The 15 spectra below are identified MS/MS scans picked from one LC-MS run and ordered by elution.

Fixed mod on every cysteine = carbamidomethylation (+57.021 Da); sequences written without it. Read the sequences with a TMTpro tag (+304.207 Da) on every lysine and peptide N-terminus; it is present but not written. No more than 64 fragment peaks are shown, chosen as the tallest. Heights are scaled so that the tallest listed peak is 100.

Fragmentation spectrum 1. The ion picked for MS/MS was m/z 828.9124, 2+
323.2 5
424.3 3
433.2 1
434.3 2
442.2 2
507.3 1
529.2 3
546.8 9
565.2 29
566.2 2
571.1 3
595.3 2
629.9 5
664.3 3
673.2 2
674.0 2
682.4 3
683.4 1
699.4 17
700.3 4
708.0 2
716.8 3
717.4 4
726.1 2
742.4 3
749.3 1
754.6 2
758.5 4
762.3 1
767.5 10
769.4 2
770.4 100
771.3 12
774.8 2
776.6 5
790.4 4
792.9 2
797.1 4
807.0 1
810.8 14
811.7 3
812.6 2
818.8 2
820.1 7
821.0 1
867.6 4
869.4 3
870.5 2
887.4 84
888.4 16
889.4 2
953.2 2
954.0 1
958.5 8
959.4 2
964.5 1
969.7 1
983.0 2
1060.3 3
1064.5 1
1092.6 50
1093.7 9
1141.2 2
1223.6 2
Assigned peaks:
565.2,y(6)
790.4,y(8) +PQ
887.4,y(9) +P
958.5,y(10) +A
1223.6,y(12) +HQ
699.4,b(3) +EHQ
770.4,b(4) +A
867.6,b(5) +P
1092.6,b(7) +PQ
546.8,b(7)++
869.4,y(9)-H2O
682.4,b(3)-NH3
767.5,b(12)-H2O++
742.4,a(4)
820.1,prec-H2O++
566.2,y(6) isotope
683.4,b(3)-NH3 isotope
700.3,b(3) isotope
771.3,b(4) isotope
870.5,y(9)-H2O isotope
888.4,y(9) isotope
959.4,y(10) isotope
1093.7,b(7) isotope
Peptide call: EHQAPPQPSSSTS - confident
Mass error: +1.6 ppm; Cleavages seen: 5 of 12; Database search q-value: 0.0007; Neutral mass: 1655.810 Da; Stretches of unproven order: H2-Q3, P6-Q7, P8-S13

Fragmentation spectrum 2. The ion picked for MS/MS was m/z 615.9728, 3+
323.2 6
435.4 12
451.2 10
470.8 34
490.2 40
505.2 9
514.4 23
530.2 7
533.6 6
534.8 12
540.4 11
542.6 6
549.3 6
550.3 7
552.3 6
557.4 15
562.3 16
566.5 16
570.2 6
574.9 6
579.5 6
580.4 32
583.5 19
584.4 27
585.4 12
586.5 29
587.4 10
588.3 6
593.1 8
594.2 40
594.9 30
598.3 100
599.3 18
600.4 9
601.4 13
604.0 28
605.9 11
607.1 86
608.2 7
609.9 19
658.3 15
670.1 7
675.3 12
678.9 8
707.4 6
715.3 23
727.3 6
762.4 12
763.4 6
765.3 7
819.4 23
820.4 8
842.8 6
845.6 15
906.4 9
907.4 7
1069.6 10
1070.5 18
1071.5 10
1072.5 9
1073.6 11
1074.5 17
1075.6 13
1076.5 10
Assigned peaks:
490.2,y(4)
675.3,y(6) +GQ
762.4,y(7) +S
819.4,y(8) +G
906.4,y(9) +S
566.5,y(12)++ +PGA
594.9,y(13)++ +G
658.3,b(5)
715.3,b(6) +G
470.8,b(9)++ +PGA
514.4,b(10)++ +S
678.9,b(14)++
707.4,b(15)++ +G
605.9,b(13)-H2O++
763.4,y(7) isotope
820.4,y(8) isotope
907.4,y(9) isotope
Peptide call: GPGAAGPGASGSGQGEER - fairly confident
Mass error: +1.5 ppm; Cleavages seen: 8 of 17; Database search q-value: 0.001; Neutral mass: 1844.897 Da; Stretches of unproven order: G1-A5, P7-A9, G13-Q14, E16-R18

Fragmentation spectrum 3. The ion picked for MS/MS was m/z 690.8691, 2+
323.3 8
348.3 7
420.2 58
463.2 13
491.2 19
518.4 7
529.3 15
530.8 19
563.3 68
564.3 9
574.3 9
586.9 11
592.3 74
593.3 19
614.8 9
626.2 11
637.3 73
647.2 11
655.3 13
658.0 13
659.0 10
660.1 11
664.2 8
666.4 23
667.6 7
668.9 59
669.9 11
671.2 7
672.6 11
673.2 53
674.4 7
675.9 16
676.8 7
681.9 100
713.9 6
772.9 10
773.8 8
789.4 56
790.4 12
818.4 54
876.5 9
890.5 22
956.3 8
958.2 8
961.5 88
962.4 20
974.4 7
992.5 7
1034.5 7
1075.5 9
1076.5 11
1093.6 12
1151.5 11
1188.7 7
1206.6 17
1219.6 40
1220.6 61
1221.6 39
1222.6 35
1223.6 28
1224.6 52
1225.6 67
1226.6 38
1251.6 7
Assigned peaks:
563.3,y(5)
789.4,y(7) +PE
890.5,y(8) +T
961.5,y(9) +A
420.2,b(1) +D
491.2,b(2) +A
592.3,b(3) +T
818.4,b(5) +PE
992.5,b(7) +SS
1093.6,b(8) +T
1206.6,b(9) +L
574.3,b(3)-H2O
974.4,b(7)-H2O
1075.5,b(8)-H2O
1188.7,b(9)-H2O
463.2,a(2)
681.9,prec-H2O++
593.3,b(3) isotope
790.4,y(7) isotope
962.4,y(9) isotope
Peptide call: DATPESSTLR - confident
Mass error: +1.4 ppm; Cleavages seen: 7 of 9; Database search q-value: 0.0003; Neutral mass: 1379.724 Da; Stretches of unproven order: P4-E5

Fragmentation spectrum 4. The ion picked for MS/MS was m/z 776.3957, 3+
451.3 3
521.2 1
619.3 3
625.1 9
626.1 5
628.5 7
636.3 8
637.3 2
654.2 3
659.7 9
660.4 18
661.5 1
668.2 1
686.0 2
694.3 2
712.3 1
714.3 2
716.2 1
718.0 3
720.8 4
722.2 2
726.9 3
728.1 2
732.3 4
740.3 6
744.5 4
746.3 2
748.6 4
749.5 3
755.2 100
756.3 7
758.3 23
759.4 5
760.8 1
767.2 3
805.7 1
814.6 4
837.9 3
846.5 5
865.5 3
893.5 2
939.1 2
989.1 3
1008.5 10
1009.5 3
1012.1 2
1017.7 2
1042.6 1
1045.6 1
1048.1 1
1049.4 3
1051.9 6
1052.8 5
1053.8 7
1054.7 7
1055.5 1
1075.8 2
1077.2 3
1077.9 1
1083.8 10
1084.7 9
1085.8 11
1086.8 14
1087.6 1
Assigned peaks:
451.3,y(1) +K
758.3,y(3) +CM[+15.9949]
660.4,y(5)++ +KE
718.0,y(6)++ +D
846.5,y(8)++ +QE
636.3,b(3) +SED
893.5,b(5) +QE
1008.5,b(6) +D
720.8,b(7)++ +K
740.3,y(3)-H2O
746.3,b(4)-H2O
637.3,b(3) isotope
759.4,y(3) isotope
1009.5,b(6) isotope
Peptide call: SEDQEDKECM[+15.9949]K - confident
Mass error: +2.2 ppm; Cleavages seen: 6 of 10; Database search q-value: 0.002; Neutral mass: 2326.165 Da; Stretches of unproven order: S1-D3, Q4-E5, C9-M10

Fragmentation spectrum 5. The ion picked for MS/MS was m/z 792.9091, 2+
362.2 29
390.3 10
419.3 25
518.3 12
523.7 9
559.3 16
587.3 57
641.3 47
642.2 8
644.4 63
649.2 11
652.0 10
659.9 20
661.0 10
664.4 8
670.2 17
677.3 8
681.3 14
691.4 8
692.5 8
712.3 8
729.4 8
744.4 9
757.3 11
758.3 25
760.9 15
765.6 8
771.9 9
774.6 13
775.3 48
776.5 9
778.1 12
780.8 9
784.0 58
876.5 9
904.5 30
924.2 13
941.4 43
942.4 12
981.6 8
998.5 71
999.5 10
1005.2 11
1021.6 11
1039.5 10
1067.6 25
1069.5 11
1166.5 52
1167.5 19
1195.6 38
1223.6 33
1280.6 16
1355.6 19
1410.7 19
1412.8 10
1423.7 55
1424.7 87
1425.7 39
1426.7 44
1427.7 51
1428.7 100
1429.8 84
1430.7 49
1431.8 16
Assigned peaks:
390.3,y(3) +SQR
518.3,y(4) +Q
681.3,y(5) +Y
941.4,y(7) +PY
998.5,y(8) +G
1069.5,y(9) +A
1166.5,y(10) +P
1223.6,y(11) +G
362.2,b(1) +G
419.3,b(2) +G
587.3,b(4) +PA
644.4,b(5) +G
904.5,b(7) +PY
1067.6,b(8) +Y
1195.6,b(9) +Q
1410.7,b(11) +SQ
981.6,y(8)-NH3
559.3,a(4)
876.5,a(7)
1039.5,a(8)
784.0,prec-H2O++
942.4,y(7) isotope
999.5,y(8) isotope
1167.5,y(10) isotope
Peptide call: GGPAGPYYQSQR - confident
Mass error: +1.2 ppm; Cleavages seen: 9 of 11; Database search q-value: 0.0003; Neutral mass: 1583.804 Da; Stretches of unproven order: P6-Y7, S10-Q11

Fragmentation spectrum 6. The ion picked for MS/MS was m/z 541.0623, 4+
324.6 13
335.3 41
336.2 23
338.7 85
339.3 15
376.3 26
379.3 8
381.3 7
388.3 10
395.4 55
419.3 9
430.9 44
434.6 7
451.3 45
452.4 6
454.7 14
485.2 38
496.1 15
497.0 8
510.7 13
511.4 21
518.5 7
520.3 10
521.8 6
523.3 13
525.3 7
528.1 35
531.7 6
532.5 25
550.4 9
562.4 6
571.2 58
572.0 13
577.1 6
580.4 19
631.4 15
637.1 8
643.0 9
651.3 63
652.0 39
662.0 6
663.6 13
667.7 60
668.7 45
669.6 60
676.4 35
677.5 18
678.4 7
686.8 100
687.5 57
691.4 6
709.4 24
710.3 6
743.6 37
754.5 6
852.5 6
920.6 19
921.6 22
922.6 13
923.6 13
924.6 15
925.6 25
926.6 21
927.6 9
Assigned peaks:
451.3,y(1) +K
580.4,y(2) +E
709.4,y(3) +E
651.3,y(5)++ +CK
686.8,y(6)++ +A
743.6,y(7)++ +L
376.3,b(1) +A
676.4,b(3) +YH
338.7,b(3)++
395.4,b(4)++ +L
430.9,b(5)++ +A
510.7,b(6)++ +C
485.2,b(7)+++ +K
528.1,b(8)+++ +E
562.4,y(2)-H2O
691.4,y(3)-H2O
452.4,y(1) isotope
677.5,b(3) isotope
710.3,y(3) isotope
Peptide call: AYHLACKEEK - confident
Mass error: +0.8 ppm; Cleavages seen: 8 of 9; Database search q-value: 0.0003; Neutral mass: 2160.220 Da; Stretches of unproven order: Y2-H3

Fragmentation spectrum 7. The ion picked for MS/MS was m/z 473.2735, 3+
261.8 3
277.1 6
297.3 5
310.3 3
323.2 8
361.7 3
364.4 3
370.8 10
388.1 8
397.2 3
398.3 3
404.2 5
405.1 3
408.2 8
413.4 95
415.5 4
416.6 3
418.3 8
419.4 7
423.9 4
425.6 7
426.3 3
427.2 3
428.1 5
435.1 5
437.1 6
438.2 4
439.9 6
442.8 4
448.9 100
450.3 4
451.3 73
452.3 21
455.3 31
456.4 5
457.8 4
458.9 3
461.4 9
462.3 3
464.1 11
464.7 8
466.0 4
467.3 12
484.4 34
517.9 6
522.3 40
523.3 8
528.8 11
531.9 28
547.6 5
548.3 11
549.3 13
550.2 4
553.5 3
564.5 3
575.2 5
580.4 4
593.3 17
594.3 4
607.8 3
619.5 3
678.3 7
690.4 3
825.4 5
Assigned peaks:
451.3,y(1) +K
522.3,y(2) +A
593.3,y(3) +A
370.8,y(4)++ +M[+15.9949]
418.3,b(1) +I
549.3,b(2) +M
678.3,b(3) +E
825.4,b(4) +M[+15.9949]
413.4,b(4)++
448.9,b(5)++ +A
484.4,b(6)++ +A
467.3,prec-H2O+++
452.3,y(1) isotope
523.3,y(2) isotope
550.2,b(2) isotope
594.3,y(3) isotope
Peptide call: IMEM[+15.9949]AAK - confident
Mass error: +1.5 ppm; Cleavages seen: 6 of 6; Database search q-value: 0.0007; Neutral mass: 1416.799 Da; Stretches of unproven order: none

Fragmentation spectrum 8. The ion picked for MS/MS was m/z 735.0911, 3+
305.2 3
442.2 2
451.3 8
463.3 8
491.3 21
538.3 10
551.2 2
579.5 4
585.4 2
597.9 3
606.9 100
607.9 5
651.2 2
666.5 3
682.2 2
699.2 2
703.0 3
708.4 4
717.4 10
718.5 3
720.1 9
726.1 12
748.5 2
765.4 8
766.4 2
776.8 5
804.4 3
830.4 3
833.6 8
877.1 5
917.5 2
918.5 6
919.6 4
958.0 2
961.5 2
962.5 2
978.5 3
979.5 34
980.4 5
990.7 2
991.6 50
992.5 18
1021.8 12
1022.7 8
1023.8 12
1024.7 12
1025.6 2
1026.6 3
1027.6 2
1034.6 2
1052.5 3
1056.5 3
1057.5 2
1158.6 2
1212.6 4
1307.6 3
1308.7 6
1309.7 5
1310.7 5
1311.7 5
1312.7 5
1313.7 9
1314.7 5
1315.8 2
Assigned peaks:
451.3,y(1) +K
538.3,y(2) +S
708.4,y(4) +GL
765.4,y(5) +G
991.6,y(7) +PE
1212.6,b(5)
606.9,b(5)++
720.1,b(7)++ +PE
877.1,b(11)++
833.6,b(10)++ or b(2)-NH3
766.4,y(5) isotope
992.5,y(7) isotope
Peptide call: KLCSDPEGGLSK - confident
Mass error: +0.7 ppm; Cleavages seen: 5 of 11; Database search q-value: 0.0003; Neutral mass: 2202.251 Da; Stretches of unproven order: K1-D5, P6-E7, G9-L10

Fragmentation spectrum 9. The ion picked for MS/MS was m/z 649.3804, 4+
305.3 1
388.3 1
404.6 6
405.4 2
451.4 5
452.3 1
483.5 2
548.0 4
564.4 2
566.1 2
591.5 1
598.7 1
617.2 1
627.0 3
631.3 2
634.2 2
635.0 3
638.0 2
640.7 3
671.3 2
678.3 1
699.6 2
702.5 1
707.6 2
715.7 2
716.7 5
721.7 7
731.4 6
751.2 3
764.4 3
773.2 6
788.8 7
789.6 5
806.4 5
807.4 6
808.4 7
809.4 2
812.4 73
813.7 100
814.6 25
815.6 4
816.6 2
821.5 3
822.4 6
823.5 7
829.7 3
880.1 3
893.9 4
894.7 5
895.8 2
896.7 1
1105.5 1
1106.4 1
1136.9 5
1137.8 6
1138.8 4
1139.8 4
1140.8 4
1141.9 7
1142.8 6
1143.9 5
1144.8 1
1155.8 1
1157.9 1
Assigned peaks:
451.4,y(1) +K
721.7,y(3) +NR
751.2,y(10)++
880.1,y(12)++ +EE
548.0,b(4)++
635.0,b(6)++ +SS
716.7,b(7)++ +Y
773.2,b(8)++ +L
829.7,b(9)++ +L
452.3,y(1) isotope
Peptide call: VKEESSYLLESNRK - confident
Mass error: +1.1 ppm; Cleavages seen: 8 of 13; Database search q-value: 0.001; Neutral mass: 2593.492 Da; Stretches of unproven order: V1-K2, E10-S11, N12-R13

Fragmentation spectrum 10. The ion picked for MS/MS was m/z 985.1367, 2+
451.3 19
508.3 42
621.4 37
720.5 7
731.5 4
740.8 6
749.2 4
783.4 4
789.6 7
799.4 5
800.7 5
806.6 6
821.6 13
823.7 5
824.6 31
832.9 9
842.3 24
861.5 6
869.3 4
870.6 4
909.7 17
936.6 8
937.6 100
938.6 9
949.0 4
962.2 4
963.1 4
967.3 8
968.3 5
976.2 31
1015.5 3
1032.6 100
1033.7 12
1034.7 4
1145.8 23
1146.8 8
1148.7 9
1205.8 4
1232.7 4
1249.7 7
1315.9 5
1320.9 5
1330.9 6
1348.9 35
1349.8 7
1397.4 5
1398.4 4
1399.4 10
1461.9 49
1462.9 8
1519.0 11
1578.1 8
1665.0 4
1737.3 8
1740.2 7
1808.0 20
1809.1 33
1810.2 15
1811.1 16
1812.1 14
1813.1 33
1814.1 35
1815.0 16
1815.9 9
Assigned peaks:
451.3,y(1) +K
508.3,y(2) +G
621.4,y(3) +L
720.5,y(4) +V
821.6,y(5) +T
1032.6,y(7) +PN
1145.8,y(8) +L
1578.1,y(9) +K
789.6,y(9)++
824.6,b(2) +SK
937.6,b(3) +L
1034.7,b(4) +P
1148.7,b(5) +N
1249.7,b(6) +T
1348.9,b(7) +V
1461.9,b(8) +L
731.5,b(8)++
1519.0,b(9) +G
1015.5,y(7)-NH3
806.6,b(2)-H2O
1232.7,b(6)-NH3
1330.9,b(7)-H2O
909.7,a(3)
1320.9,a(7)
976.2,prec-H2O++
938.6,b(3) isotope
1033.7,y(7) isotope
1146.8,y(8) isotope
1349.8,b(7) isotope
1462.9,b(8) isotope
Peptide call: SKLPNTVLGK - confident
Mass error: +1.8 ppm; Cleavages seen: 9 of 9; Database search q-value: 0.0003; Neutral mass: 1968.259 Da; Stretches of unproven order: none

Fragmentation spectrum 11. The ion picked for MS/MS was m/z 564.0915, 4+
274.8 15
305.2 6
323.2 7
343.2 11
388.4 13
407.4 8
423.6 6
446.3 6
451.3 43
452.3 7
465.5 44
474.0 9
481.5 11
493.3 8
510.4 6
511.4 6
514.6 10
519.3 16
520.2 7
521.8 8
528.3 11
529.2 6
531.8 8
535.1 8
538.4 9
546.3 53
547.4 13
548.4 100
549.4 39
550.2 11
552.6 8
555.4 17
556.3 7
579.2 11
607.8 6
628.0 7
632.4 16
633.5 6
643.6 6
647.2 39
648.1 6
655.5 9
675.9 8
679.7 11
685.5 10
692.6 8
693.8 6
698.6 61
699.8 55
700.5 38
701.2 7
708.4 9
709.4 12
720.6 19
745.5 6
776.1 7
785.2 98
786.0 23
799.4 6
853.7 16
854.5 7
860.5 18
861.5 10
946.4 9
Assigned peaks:
451.3,y(1) +K
548.4,y(2) +P
274.8,y(2)++
685.5,y(3) +H
343.2,y(3)++
481.5,y(5)++ +FE
465.5,y(6)+++ +K
579.2,y(9)+++ +LID
519.3,b(2) +VD
632.4,b(3) +L
745.5,b(4) +I
860.5,b(5) +D
647.2,b(6)++ +K
720.6,b(7)++ +F
785.2,b(8)++ +E
853.7,b(9)++ +H
452.3,y(1) isotope
520.2,b(2) isotope
549.4,y(2) isotope
633.5,b(3) isotope
861.5,b(5) isotope
Peptide call: VDLIDKFEHPK - confident
Mass error: +0.8 ppm; Cleavages seen: 9 of 10; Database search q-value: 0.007; Neutral mass: 2252.337 Da; Stretches of unproven order: V1-D2

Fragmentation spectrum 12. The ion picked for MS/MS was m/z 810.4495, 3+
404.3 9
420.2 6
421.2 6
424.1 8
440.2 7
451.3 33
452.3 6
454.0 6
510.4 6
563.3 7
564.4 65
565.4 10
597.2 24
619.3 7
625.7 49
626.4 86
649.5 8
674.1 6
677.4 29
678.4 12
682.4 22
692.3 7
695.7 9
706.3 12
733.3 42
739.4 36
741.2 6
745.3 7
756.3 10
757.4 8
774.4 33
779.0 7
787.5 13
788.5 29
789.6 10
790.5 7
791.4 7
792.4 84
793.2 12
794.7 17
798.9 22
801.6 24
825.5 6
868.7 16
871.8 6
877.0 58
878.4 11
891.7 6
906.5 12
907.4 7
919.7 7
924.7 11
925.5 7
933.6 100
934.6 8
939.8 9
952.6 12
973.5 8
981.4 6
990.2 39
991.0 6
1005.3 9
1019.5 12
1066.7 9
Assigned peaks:
451.3,y(1) +K
564.4,y(2) +L
677.4,y(3) +I
952.6,y(5) +FQ
1066.7,y(6) +N
706.3,y(9)++ +SEQ
625.7,y(13)+++
692.3,b(3) +YSH
404.3,b(4)++ +D
906.5,b(5) +V
1019.5,b(6) +L
510.4,b(6)++
682.4,b(9)++ +SEQ
739.4,b(10)++ +N
877.0,b(12)++ +FQ
933.6,b(13)++ +I
990.2,b(14)++ +L
787.5,y(4)-H2O
788.5,y(4)-NH3
924.7,b(13)-H2O++
440.2,a(1)
452.3,y(1) isotope
565.4,y(2) isotope
678.4,y(3) isotope
789.6,y(4)-NH3 isotope
907.4,b(5) isotope
Peptide call: YSHDVLSEQNFQILK - confident
Mass error: +0.8 ppm; Cleavages seen: 10 of 14; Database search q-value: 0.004; Neutral mass: 2428.327 Da; Stretches of unproven order: Y1-S2, S7-Q9, F11-Q12

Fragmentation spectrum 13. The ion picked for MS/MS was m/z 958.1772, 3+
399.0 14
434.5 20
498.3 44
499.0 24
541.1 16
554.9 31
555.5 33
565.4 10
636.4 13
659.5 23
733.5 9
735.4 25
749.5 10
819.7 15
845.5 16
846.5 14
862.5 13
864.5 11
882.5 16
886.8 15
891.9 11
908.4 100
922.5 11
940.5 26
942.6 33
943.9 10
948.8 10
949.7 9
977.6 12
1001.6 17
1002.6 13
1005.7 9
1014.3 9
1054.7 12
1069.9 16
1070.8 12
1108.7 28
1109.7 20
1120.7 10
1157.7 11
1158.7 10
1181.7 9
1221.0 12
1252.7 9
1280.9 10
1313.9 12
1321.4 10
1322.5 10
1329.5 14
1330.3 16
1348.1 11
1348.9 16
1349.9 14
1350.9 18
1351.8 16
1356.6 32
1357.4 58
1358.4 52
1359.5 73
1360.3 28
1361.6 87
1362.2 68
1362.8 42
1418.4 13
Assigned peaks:
735.4,y(7)
864.5,y(8) +E
819.7,y(12)++
1014.3,y(15)++ +MEE
1221.0,y(19)++
733.5,b(4)
1069.9,b(13)++
948.8,y(14)++ or b(11)++
977.6,y(9) or b(6)
Peptide call: QNSVLMEENNKLETMLGSAR - fairly confident
Mass error: +0.6 ppm; Cleavages seen: 6 of 19; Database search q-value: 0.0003; Neutral mass: 2871.510 Da; Stretches of unproven order: N2-V4, M6-E8, N9-L12, T14-R20

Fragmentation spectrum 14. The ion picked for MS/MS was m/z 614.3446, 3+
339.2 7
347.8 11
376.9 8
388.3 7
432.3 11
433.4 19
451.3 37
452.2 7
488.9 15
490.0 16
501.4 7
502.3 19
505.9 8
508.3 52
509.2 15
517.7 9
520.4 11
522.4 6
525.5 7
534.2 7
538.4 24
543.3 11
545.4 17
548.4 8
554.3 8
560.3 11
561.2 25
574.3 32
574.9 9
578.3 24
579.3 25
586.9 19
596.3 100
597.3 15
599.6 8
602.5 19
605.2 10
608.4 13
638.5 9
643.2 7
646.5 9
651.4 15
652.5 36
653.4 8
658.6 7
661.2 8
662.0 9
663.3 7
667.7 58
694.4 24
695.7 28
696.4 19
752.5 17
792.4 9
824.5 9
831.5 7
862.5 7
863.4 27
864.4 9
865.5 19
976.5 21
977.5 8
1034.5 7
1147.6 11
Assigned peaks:
451.3,y(1) +K
508.3,y(2) +G
752.5,y(4) +ED
376.9,y(4)++
865.5,y(5) +L
490.0,y(6)++ +L
863.4,b(6)
432.3,b(6)++
976.5,b(7) +L
488.9,b(7)++
545.4,b(8)++ +L
667.7,b(10)++ +ED
1147.6,y(8)-NH3
658.6,b(10)-H2O++
433.4,y(5)++ or y(1)-H2O
574.3,y(8)-H2O++ or y(8)-NH3++
608.4,prec-H2O+++
452.2,y(1) isotope
509.2,y(2) isotope
864.4,b(6) isotope
977.5,b(7) isotope
Peptide call: DEAGSVLLEDGK - confident
Mass error: +2.4 ppm; Cleavages seen: 5 of 11; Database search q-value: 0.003; Neutral mass: 1840.012 Da; Stretches of unproven order: D1-V6, E9-D10

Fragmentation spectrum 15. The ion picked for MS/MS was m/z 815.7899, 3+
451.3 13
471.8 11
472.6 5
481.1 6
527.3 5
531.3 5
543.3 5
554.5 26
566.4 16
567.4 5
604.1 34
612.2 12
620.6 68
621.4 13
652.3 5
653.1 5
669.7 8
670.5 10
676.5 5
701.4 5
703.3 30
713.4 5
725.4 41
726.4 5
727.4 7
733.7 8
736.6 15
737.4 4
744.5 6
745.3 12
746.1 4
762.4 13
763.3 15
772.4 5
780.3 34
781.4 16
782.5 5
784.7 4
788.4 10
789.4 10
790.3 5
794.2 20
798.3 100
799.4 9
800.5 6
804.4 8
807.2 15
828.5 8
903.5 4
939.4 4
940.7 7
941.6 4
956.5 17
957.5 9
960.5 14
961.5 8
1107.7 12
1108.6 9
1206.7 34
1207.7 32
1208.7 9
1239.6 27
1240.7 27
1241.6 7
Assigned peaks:
451.3,y(1) +K
566.4,y(2) +D
713.4,y(3) +F
828.5,y(4) +D
956.5,y(5) +Q
1239.6,y(8) +PSV
620.6,y(8)++
669.7,y(9)++ +V
531.3,b(2) +II
701.4,b(4) +GL
903.5,b(6) +DS
960.5,b(7) +G
1107.7,b(8) +F
554.5,b(8)++
1206.7,b(9) +V
604.1,b(9)++
652.3,b(10)++ +P
745.3,b(12)++ +SV
940.7,b(15)++ +QDF
939.4,y(5)-NH3
736.6,b(12)-H2O++
567.4,y(2) isotope
957.5,y(5) isotope
961.5,b(7) isotope
1108.6,b(8) isotope
1207.7,b(9) isotope
Peptide call: IIGLDSGFVPSVQDFDK - confident
Mass error: +1.2 ppm; Cleavages seen: 12 of 16; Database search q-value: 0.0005; Neutral mass: 2444.348 Da; Stretches of unproven order: I1-I2, G3-L4, D5-S6, S11-V12

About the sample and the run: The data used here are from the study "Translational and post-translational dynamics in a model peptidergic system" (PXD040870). The sample derives from Rattus norvegicus. Conditions of this sample: strain: Sprague Dawley; material: supraoptic nucleus (neuronal cell bodies); group: treatments mixed within TMT plex: control and 48 h water deprivation; fraction: 12. Protease: trypsin. Spectra were acquired by CID fragmentation; the instrument was Orbitrap Fusion Lumos. Fragment masses are of low resolution, good to about 0.5 m/z.